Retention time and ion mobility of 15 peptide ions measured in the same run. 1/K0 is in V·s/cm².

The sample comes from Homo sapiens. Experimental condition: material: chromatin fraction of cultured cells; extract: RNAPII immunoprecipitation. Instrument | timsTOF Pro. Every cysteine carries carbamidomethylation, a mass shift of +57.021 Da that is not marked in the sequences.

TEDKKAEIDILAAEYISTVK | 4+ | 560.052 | 33.9 min | 0.838
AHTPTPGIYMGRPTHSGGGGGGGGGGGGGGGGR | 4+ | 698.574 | 11.4 min | 0.859
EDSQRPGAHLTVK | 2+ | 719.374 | 8.6 min | 0.966
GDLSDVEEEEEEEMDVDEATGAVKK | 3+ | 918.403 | 27.0 min | 1.060
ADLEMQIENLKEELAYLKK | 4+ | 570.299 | 38.5 min | 0.808
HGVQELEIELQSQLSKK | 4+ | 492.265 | 29.3 min | 0.757
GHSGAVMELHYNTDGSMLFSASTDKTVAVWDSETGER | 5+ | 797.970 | 31.9 min | 1.015
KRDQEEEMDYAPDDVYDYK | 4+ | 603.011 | 20.0 min | 0.858
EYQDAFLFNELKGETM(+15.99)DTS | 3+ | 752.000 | 35.8 min | 0.945
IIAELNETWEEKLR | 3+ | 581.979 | 28.7 min | 0.860
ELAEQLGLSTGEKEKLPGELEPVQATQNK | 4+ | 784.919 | 27.1 min | 0.960
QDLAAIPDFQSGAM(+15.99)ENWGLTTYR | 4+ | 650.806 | 39.1 min | 0.993
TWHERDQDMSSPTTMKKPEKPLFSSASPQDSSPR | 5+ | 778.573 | 16.0 min | 0.972
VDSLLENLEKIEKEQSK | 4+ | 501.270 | 31.8 min | 0.778
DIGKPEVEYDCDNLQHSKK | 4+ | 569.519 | 14.0 min | 0.810